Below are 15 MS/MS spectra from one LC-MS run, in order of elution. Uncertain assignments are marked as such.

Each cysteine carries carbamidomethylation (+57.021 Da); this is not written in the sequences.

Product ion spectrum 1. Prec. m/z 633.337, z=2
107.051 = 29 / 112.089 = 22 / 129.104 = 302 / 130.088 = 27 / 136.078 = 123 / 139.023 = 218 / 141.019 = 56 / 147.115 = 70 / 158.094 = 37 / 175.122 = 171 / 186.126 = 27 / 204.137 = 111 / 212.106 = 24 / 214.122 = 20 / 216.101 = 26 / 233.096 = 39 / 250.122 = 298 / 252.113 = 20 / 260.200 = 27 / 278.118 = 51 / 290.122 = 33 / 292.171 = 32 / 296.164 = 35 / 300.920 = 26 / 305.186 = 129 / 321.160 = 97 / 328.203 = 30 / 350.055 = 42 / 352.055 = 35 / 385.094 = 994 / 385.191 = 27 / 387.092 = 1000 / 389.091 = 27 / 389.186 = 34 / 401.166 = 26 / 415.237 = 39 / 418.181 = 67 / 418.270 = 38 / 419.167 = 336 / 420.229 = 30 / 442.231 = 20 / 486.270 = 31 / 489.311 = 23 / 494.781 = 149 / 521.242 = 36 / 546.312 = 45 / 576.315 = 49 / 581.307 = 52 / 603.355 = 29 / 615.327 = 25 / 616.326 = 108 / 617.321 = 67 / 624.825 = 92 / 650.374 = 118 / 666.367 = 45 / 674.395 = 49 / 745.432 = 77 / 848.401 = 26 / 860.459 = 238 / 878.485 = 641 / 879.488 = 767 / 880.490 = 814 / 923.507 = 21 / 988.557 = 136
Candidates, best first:
1. NYKDAANALTGK (secure, 99%)
Matched intensity: 25%
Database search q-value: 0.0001
Labelled peaks: 129.104 -> y1-H2O, 130.088 -> y1-NH3, 136.078 -> immonium Y, 147.115 -> y1, 186.126 -> y2-H2O, 204.137 -> y2, 250.122 -> a2, 278.118 -> b2, 305.186 -> y3, 389.186 -> b7 2+, 418.270 -> y4, 486.270 -> y10-NH3 2+, 489.311 -> y5, 494.781 -> y10 2+, 521.242 -> b4, 576.315 -> y11 2+, 603.355 -> y6, 624.825 -> prec-NH3 2+, 674.395 -> y7, 745.432 -> y8, 848.401 -> b8, 860.459 -> y9, 988.557 -> y10

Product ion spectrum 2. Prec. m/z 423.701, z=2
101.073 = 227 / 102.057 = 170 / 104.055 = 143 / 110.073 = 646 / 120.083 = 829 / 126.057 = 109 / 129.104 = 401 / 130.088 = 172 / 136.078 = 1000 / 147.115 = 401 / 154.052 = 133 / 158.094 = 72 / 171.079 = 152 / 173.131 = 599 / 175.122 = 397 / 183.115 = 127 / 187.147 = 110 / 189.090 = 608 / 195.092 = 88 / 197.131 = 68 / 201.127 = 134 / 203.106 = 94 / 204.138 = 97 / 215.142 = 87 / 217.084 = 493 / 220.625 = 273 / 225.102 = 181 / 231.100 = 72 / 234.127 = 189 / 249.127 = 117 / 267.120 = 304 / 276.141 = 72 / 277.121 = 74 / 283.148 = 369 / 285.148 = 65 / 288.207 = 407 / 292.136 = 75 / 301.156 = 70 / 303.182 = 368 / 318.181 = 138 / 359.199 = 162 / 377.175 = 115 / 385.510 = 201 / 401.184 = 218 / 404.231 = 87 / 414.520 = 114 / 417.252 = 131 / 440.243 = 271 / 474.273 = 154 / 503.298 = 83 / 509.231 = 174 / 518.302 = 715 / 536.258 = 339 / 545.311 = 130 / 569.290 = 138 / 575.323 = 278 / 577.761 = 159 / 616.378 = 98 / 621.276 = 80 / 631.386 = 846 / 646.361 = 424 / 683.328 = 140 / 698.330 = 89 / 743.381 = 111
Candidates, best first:
1. YFSMNGK (secure, 98%)
Matched intensity: 27%
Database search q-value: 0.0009
Labelled peaks: 104.055 -> immonium M, 120.083 -> immonium F, 129.104 -> y1-H2O, 130.088 -> y1-NH3, 136.078 -> immonium Y, 147.115 -> y1, 204.138 -> y2, 283.148 -> a2, 301.156 -> y3-NH3, 318.181 -> y3, 536.258 -> y5, 683.328 -> y6

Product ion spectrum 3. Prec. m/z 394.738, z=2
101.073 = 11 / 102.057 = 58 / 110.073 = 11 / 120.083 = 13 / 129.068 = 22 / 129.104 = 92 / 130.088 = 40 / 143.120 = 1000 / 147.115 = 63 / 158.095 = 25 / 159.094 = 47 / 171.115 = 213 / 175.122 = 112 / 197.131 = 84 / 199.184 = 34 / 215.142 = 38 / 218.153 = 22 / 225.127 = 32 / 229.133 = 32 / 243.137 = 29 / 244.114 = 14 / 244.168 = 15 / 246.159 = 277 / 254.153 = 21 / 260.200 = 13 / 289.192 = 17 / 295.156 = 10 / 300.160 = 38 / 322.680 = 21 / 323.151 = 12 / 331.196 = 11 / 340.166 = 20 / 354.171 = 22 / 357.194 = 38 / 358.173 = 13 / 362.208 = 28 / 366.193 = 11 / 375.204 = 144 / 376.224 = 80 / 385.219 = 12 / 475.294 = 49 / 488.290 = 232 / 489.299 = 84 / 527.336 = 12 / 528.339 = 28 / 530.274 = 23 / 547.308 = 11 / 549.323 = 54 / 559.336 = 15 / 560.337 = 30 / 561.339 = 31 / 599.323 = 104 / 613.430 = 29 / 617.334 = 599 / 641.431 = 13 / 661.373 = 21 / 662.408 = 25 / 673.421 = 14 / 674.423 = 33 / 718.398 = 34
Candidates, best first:
1. EGILSAAK (probable, 85%)
Matched intensity: 10%
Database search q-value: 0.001
Labelled peaks: 102.057 -> a1, 129.104 -> y1-H2O, 130.088 -> y1-NH3, 147.115 -> y1, 218.153 -> y2, 289.192 -> y3, 300.160 -> b3, 376.224 -> y4

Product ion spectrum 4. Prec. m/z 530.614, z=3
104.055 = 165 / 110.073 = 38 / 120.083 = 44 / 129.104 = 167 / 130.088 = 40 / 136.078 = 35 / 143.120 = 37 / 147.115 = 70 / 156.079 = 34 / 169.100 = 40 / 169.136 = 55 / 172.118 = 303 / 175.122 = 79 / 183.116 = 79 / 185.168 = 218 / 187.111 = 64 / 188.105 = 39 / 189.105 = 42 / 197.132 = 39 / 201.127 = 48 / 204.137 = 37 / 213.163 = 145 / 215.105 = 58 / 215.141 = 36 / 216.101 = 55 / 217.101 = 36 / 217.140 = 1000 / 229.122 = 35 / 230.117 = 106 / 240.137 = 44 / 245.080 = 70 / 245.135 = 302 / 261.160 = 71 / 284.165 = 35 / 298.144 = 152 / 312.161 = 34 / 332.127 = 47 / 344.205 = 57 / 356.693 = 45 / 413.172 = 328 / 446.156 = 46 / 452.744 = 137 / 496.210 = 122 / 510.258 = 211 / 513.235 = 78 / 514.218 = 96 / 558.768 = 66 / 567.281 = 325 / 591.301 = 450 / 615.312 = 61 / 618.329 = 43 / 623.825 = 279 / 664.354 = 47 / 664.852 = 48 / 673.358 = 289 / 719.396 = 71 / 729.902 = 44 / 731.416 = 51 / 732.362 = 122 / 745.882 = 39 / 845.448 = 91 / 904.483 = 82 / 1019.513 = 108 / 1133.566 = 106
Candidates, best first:
1. VDELDSSIINKDNK (probable, 90%)
Matched intensity: 8%
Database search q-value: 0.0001
Labelled peaks: 129.104 -> y1-H2O, 130.088 -> y1-NH3, 147.115 -> y1, 187.111 -> a2, 215.105 -> b2, 261.160 -> y2, 618.329 -> y5, 731.416 -> y6, 745.882 -> y13 2+

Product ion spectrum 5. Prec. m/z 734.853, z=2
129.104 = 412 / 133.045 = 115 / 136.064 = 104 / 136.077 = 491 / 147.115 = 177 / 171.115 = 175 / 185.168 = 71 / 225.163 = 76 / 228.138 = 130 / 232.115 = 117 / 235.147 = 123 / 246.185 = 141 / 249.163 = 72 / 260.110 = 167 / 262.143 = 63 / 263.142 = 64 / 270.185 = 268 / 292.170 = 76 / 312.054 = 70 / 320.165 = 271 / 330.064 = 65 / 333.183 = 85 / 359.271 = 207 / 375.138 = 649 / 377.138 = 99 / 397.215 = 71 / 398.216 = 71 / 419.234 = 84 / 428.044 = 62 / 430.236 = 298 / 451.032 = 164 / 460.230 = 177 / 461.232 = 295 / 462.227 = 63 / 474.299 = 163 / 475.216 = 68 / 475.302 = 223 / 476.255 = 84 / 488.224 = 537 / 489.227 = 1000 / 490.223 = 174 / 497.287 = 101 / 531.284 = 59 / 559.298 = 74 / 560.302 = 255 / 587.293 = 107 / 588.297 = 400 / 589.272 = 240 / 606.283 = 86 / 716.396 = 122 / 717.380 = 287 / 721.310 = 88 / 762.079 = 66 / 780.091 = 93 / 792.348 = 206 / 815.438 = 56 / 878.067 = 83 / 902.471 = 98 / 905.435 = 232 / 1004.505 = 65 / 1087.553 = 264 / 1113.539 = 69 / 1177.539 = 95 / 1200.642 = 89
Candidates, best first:
1. KYPM[Oxidation]DIEQWDK (probable, 90%)
Matched intensity: 16%
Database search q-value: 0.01
Labelled peaks: 129.104 -> y1-H2O, 136.077 -> immonium Y, 147.115 -> y1, 262.143 -> y2, 292.170 -> b2, 587.293 -> b5-CH4SO, 589.272 -> y9 2+, 1113.539 -> y9-CH4SO, 1177.539 -> y9
Further peaks fit a co-eluting peptide: VAVIGQSGNLTPADK/2 at m/z 735.41, with 171.115 -> b2, 270.185 -> b3, 333.183 -> y3, 430.236 -> y4, 531.284 -> y5, 815.438 -> y8, 902.471 -> y9, 1087.553 -> y11, 1200.642 -> y12

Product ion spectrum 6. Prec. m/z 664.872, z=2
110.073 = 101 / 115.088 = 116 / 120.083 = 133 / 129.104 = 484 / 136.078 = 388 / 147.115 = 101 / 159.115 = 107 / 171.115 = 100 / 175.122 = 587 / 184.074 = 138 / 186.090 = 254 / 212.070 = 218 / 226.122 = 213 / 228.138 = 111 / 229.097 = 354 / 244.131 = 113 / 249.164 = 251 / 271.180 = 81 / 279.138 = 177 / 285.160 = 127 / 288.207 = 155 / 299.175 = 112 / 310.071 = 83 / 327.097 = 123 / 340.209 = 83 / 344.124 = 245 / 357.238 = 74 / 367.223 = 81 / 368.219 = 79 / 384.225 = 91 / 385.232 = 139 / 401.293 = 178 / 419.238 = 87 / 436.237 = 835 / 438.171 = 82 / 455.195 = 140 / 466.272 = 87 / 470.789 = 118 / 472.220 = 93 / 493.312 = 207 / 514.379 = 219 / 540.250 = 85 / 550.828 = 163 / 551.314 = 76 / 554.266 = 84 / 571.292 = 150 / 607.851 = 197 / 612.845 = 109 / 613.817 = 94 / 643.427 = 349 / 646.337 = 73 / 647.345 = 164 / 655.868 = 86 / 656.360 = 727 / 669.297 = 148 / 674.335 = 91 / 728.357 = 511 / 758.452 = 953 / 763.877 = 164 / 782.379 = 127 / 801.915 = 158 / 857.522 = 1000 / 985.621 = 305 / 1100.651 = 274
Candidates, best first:
1. NNDKVDEIILR (secure, 99%)
Matched intensity: 53%
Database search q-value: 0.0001
Labelled peaks: 175.122 -> y1, 212.070 -> b2-NH3, 229.097 -> b2, 244.131 -> int DK, 271.180 -> y2-NH3, 288.207 -> y2, 327.097 -> b3-NH3, 344.124 -> b3, 401.293 -> y3, 455.195 -> b4-NH3, 472.220 -> b4, 493.312 -> y8 2+, 514.379 -> y4, 550.828 -> y9 2+, 554.266 -> b5-NH3, 571.292 -> b5, 607.851 -> y10 2+, 643.427 -> y5, 655.868 -> prec-H2O 2+, 656.360 -> prec-NH3 2+, 669.297 -> b6-NH3, 758.452 -> y6, 857.522 -> y7, 985.621 -> y8, 1100.651 -> y9

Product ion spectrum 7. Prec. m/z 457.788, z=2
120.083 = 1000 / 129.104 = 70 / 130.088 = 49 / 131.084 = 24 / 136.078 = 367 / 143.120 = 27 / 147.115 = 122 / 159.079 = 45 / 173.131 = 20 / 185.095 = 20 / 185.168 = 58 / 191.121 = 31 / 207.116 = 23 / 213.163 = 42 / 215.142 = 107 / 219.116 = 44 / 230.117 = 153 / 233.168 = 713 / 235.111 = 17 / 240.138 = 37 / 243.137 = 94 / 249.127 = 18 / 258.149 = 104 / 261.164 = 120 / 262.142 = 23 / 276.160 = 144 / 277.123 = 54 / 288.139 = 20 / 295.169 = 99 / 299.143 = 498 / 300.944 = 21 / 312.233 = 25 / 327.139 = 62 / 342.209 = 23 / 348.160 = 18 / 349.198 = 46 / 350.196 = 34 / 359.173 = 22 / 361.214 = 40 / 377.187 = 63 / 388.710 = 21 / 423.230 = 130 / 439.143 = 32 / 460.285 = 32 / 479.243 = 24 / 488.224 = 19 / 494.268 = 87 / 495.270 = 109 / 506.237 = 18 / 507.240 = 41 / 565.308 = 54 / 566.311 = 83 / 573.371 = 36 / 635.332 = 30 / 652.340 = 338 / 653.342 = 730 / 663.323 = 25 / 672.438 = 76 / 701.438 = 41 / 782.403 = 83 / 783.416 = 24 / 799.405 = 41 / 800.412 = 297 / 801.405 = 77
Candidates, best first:
1. LEVIVVDK (probable, 90%)
Matched intensity: 10%
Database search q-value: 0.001
Labelled peaks: 129.104 -> y1-H2O, 130.088 -> y1-NH3, 147.115 -> y1, 215.142 -> a2, 243.137 -> b2, 262.142 -> y2, 342.209 -> b3, 361.214 -> y3, 460.285 -> y4, 573.371 -> y5, 672.438 -> y6

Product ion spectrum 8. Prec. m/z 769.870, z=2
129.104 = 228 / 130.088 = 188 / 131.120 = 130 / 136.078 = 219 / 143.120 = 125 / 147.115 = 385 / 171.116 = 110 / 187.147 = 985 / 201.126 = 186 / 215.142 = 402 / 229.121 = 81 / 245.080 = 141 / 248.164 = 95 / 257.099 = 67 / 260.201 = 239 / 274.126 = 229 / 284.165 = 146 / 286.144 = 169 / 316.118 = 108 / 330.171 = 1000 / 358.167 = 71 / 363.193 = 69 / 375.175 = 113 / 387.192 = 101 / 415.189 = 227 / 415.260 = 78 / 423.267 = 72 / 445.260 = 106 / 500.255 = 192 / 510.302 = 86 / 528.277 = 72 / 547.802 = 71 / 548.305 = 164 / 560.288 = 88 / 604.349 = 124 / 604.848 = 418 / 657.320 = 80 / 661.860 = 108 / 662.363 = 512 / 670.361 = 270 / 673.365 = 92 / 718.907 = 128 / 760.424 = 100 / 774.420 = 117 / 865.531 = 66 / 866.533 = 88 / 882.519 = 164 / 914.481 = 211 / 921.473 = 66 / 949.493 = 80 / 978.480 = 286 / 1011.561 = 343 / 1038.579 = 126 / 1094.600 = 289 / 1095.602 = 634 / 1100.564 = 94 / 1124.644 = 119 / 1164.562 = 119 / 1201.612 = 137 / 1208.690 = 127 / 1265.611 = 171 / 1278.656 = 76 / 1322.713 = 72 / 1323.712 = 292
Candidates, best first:
1. ICTWGM[Oxidation]TLDQAAR (probable, 90%)
Matched intensity: 14%
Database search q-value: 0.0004
Labelled peaks: 274.126 -> b2, 375.175 -> b3, 445.260 -> y4, 560.288 -> y5, 673.365 -> y6, 774.420 -> y7, 914.481 -> y9-CH4SO, 978.480 -> y9, 1100.564 -> y10-CH4SO, 1164.562 -> y10, 1201.612 -> y11-CH4SO, 1265.611 -> y11
Further peaks fit a co-eluting peptide: VADEIEIVGIHDTK/2 at m/z 769.92, with 147.115 -> y1, 171.116 -> b2, 248.164 -> y2, 286.144 -> b3, 363.193 -> y3, 415.189 -> b4, 500.255 -> y4, 528.277 -> b5, 657.320 -> b6, 670.361 -> y6, 882.519 -> y8, 1011.561 -> y9, 1124.644 -> y10

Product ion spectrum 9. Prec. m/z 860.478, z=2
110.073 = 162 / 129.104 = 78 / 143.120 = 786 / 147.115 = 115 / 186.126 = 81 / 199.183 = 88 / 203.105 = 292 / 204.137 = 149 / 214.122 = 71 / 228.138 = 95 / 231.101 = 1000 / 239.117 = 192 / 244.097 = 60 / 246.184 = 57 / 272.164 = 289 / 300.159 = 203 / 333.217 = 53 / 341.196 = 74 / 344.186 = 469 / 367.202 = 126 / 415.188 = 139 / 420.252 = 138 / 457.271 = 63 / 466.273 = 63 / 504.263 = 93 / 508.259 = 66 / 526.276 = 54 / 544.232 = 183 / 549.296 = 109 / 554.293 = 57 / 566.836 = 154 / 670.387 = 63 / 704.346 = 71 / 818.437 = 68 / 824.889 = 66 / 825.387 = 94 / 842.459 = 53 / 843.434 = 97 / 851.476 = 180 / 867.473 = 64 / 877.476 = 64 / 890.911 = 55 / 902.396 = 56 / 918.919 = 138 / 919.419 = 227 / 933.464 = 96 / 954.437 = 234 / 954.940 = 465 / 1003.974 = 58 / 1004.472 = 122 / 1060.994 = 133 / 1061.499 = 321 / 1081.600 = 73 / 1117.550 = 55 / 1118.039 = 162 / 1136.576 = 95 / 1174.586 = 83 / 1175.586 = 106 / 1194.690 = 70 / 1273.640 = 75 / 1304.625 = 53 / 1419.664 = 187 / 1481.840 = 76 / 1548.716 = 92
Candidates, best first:
1. HTTSVLTITSNVVYGK (probable, 90%)
Matched intensity: 16%
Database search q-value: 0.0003
Labelled peaks: 110.073 -> immonium H, 129.104 -> y1-H2O, 147.115 -> y1, 186.126 -> y2-H2O, 204.137 -> y2, 239.117 -> b2, 367.202 -> y3, 466.273 -> y4, 508.259 -> b5-H2O, 851.476 -> prec-H2O 2+, 867.473 -> y8, 1081.600 -> y10, 1194.690 -> y11, 1481.840 -> y14

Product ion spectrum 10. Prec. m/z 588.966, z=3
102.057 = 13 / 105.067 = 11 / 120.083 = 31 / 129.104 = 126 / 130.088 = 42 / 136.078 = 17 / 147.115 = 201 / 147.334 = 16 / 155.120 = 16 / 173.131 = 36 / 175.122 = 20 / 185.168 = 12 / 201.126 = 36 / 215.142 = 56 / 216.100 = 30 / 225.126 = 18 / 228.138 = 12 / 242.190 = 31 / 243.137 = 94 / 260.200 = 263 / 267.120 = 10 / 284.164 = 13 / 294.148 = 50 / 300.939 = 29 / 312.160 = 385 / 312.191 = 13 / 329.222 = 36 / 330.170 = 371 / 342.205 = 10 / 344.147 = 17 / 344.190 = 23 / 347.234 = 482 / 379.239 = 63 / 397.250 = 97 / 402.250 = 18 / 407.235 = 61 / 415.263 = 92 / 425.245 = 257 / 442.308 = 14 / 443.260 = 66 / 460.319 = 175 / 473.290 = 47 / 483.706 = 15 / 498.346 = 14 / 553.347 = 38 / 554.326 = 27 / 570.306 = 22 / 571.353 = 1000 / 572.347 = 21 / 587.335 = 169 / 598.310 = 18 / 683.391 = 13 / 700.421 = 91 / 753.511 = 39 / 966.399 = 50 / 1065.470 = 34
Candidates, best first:
1. MKAEEFDDVINANLR (probable, 90%)
Matched intensity: 11%
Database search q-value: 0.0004
Labelled peaks: 102.057 -> immonium E, 120.083 -> immonium F, 175.122 -> y1, 402.250 -> y3, 473.290 -> y4, 483.706 -> b8 2+, 570.306 -> y5-NH3, 587.335 -> y5, 683.391 -> y6-NH3, 700.421 -> y6, 966.399 -> b8, 1065.470 -> b9

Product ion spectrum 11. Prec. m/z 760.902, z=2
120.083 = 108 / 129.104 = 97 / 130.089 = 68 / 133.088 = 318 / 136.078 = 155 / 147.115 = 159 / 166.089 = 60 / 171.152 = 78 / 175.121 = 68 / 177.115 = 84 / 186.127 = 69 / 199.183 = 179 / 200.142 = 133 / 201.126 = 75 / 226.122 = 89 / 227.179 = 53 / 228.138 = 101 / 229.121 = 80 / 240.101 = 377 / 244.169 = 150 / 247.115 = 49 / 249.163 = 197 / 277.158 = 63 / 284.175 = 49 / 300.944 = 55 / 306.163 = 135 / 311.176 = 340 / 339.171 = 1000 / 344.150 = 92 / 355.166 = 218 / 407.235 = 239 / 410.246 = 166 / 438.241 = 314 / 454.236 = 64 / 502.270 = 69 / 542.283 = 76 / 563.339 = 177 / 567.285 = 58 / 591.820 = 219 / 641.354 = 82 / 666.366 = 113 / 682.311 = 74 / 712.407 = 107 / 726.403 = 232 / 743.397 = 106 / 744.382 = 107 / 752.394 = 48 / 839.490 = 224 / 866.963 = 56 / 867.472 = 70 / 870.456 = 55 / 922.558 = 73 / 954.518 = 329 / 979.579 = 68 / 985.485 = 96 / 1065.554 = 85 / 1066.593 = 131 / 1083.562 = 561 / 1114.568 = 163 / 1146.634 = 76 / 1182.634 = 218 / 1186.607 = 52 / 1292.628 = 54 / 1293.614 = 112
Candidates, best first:
1. [Gln->pyro-Glu]-QQVVEDLYRPYK (secure, 99%)
Matched intensity: 66%
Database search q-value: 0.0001
Labelled peaks: 129.104 -> y1-H2O, 130.089 -> y1-NH3, 136.078 -> immonium Y, 147.115 -> y1, 200.142 -> int QV-CO, 201.126 -> int VE-CO, 228.138 -> int QV, 229.121 -> int VE, 240.101 -> b2, 249.163 -> int LY-CO, 277.158 -> int LY, 311.176 -> a3, 339.171 -> b3, 344.150 -> int VED, 407.235 -> y3, 410.246 -> a4, 438.241 -> b4, 542.283 -> y8 2+, 563.339 -> y4, 567.285 -> b5, 591.820 -> y9 2+, 641.354 -> y10 2+, 682.311 -> b6, 726.403 -> y5, 752.394 -> prec-NH3 2+, 839.490 -> y6, 954.518 -> y7, 1065.554 -> y8-H2O, 1083.562 -> y8, 1114.568 -> b9, 1182.634 -> y9

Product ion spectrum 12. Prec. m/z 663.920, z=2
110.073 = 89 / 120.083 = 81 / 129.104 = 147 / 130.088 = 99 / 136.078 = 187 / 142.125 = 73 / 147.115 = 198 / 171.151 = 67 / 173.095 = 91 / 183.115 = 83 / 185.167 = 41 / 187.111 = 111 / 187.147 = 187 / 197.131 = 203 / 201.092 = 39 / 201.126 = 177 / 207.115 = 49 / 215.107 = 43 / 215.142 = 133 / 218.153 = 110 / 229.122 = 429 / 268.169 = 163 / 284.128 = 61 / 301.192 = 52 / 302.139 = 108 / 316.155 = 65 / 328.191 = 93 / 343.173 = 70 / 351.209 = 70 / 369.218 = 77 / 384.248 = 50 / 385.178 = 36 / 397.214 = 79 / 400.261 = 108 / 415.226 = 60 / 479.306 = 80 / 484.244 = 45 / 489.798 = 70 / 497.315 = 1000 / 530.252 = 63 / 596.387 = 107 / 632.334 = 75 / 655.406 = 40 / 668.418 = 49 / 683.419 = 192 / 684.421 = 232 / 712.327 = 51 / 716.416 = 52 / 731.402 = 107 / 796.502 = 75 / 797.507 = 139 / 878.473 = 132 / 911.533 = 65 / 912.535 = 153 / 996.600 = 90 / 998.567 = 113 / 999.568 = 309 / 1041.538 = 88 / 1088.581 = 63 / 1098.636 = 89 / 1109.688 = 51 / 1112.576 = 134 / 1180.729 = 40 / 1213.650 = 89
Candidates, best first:
1. RADILVVATGLAK (probable, 90%)
Matched intensity: 16%
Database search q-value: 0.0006
Labelled peaks: 129.104 -> y1-H2O, 130.088 -> y1-NH3, 147.115 -> y1, 201.126 -> y2-NH3, 218.153 -> y2, 343.173 -> b3, 384.248 -> b7 2+, 489.798 -> b10-H2O 2+, 655.406 -> prec-NH3 2+, 668.418 -> b6, 996.600 -> b10, 1109.688 -> b11, 1180.729 -> b12
Further peaks fit a co-eluting peptide: LDVSDLSVPPGVK/2 at m/z 663.38, with 229.122 -> b2, 328.191 -> b3, 400.261 -> y4, 415.226 -> b4, 497.315 -> y5, 530.252 -> b5, 596.387 -> y6, 683.419 -> y7, 796.502 -> y8, 911.533 -> y9, 998.567 -> y10

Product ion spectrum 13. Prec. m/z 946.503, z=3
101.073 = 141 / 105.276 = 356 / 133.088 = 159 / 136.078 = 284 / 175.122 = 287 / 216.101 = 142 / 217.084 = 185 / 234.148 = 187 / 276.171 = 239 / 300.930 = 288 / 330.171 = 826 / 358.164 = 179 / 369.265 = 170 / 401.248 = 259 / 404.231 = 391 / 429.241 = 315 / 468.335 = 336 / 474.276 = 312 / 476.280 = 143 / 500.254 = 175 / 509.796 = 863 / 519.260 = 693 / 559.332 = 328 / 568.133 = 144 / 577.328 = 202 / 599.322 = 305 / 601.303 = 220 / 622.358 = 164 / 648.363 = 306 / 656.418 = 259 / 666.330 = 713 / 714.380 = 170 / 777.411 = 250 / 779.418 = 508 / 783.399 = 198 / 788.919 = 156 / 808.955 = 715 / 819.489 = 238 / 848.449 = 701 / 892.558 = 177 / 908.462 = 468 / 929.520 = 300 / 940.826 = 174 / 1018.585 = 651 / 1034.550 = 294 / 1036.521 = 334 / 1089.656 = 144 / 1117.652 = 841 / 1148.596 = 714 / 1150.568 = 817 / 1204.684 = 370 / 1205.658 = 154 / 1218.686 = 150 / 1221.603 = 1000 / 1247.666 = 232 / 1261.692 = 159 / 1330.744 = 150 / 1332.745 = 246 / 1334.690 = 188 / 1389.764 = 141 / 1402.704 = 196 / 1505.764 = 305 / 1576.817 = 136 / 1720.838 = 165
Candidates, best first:
1. RVIVSTYQAVSGAGNLANQELFDQTR (secure, 99%)
Matched intensity: 61%
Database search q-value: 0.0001
Labelled peaks: 101.073 -> immonium Q, 136.078 -> immonium Y, 175.122 -> y1, 216.101 -> int SGA, 276.171 -> y2, 369.265 -> b3, 401.248 -> int IVST, 404.231 -> y3, 468.335 -> b4, 474.276 -> b8 2+, 509.796 -> b9 2+, 519.260 -> y4, 559.332 -> b10 2+, 622.358 -> b12-H2O 2+, 656.418 -> b6, 666.330 -> y5, 779.418 -> y6, 808.955 -> b16 2+, 819.489 -> b7, 908.462 -> y7, 940.826 -> prec-NH3 3+, 1018.585 -> b9, 1036.521 -> y8, 1089.656 -> a10, 1117.652 -> b10, 1150.568 -> y9, 1204.684 -> b11, 1221.603 -> y10, 1332.745 -> b13, 1334.690 -> y11, 1389.764 -> b14, 1505.764 -> y13, 1720.838 -> y16

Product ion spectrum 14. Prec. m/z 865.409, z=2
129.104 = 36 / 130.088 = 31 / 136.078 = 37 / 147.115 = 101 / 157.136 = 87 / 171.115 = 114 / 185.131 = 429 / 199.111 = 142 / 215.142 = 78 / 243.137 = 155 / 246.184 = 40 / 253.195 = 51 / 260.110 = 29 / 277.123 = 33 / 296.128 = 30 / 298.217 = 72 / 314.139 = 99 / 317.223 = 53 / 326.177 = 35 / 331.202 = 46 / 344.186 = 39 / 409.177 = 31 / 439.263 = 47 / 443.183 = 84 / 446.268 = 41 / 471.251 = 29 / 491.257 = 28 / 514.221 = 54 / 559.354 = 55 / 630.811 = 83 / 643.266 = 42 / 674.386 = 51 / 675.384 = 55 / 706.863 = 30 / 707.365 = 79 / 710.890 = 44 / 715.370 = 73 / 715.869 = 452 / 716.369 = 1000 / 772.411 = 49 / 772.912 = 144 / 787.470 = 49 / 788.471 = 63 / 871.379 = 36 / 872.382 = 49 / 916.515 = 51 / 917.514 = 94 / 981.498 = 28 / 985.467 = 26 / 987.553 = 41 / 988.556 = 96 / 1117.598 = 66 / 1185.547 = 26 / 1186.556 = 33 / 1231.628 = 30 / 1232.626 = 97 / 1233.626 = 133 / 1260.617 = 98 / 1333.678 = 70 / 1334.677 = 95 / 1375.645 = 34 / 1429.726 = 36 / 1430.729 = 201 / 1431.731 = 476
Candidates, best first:
1. MQTSDSVLSSIGM[Oxidation]AMR (outside chance, 30%)
2. MQTSDSVLSSIGMAM[Oxidation]R (outside chance, 25%)
The fragments leave the site open.
Labelled peaks (best match): 260.110 -> b2, 981.498 -> y9

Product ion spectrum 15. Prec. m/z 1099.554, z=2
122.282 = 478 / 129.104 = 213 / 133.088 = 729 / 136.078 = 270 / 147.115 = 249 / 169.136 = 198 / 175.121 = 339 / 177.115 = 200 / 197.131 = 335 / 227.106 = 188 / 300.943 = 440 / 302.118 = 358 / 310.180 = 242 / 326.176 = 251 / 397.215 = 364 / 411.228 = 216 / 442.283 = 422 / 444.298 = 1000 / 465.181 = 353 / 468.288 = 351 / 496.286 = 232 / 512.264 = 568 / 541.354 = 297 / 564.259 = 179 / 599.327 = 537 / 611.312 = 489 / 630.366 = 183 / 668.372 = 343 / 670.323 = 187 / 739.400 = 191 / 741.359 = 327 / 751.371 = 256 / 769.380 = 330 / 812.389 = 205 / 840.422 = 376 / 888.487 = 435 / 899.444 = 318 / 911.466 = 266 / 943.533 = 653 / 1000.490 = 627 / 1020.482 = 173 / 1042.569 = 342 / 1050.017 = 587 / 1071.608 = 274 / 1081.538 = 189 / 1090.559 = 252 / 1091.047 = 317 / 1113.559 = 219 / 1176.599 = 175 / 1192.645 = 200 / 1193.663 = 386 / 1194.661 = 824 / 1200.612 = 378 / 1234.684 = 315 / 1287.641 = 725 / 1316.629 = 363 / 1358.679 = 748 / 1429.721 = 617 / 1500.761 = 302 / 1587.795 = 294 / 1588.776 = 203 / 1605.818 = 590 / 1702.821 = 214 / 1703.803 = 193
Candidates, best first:
1. VPEGLDSAAASSITCAGVTTYK (secure, 99%)
Matched intensity: 45%
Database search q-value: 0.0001
Labelled peaks: 129.104 -> y1-H2O, 136.078 -> immonium Y, 147.115 -> y1, 169.136 -> a2, 197.131 -> b2, 227.106 -> int PE, 310.180 -> y2, 326.176 -> b3, 397.215 -> int PEGL, 411.228 -> y3, 468.288 -> a5, 496.286 -> b5, 611.312 -> b6, 668.372 -> y6, 751.371 -> b8-H2O, 769.380 -> b8, 840.422 -> b9, 899.444 -> y8, 911.466 -> b10, 1000.490 -> y9, 1050.017 -> y21 2+, 1091.047 -> prec-NH3 2+, 1200.612 -> y11, 1287.641 -> y12, 1358.679 -> y13, 1429.721 -> y14, 1500.761 -> y15, 1587.795 -> y16, 1702.821 -> y17

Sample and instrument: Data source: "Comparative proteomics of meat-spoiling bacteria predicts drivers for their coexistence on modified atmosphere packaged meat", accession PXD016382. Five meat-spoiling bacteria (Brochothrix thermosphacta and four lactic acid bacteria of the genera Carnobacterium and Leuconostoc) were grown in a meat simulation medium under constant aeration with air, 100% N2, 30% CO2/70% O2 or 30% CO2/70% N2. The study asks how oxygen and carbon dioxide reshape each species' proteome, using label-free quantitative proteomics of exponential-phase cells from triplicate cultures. Conditions of this sample: material: bacterial cells; medium: meat simulation medium; time: exponential growth phase. Digestion: trypsin. The fragmentation method was HCD, and the measurements were made on Q Exactive HF-X.